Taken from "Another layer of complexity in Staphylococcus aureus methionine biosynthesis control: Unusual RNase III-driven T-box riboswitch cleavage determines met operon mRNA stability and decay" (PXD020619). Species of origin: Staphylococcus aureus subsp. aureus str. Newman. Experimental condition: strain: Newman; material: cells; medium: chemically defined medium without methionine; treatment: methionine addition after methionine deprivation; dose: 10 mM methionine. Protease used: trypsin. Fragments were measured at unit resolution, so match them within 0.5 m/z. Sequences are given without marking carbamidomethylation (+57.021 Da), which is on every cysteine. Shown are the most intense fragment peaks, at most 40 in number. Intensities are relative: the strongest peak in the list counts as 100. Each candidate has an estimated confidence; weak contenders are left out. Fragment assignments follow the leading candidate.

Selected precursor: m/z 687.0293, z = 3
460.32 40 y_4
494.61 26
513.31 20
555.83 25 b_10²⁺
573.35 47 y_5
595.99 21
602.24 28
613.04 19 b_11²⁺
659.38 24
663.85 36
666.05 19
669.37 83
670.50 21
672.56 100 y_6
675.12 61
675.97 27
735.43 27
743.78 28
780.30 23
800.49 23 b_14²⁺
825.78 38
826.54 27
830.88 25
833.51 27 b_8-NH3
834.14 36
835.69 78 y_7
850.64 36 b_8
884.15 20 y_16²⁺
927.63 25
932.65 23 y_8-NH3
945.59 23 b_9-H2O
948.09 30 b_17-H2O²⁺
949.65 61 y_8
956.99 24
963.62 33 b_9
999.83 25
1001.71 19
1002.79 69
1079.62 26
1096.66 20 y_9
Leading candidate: EYKGAATELFNYVIDVVK, 0.99
Modifications: none | Elemental formula: C96H147N21O29 | Monoisotopic mass: 2058.0674 Da | Error: -0.6 ppm | Intensity explained: 44% | Source protein: Acetyltransferase, GNAT family protein (NWMN_1331, A0A0H3KGF0) | Residues: 97-114 | Species: Staphylococcus aureus | Residues whose order the peaks leave open: E1-Y2, K3-E8, D15-K18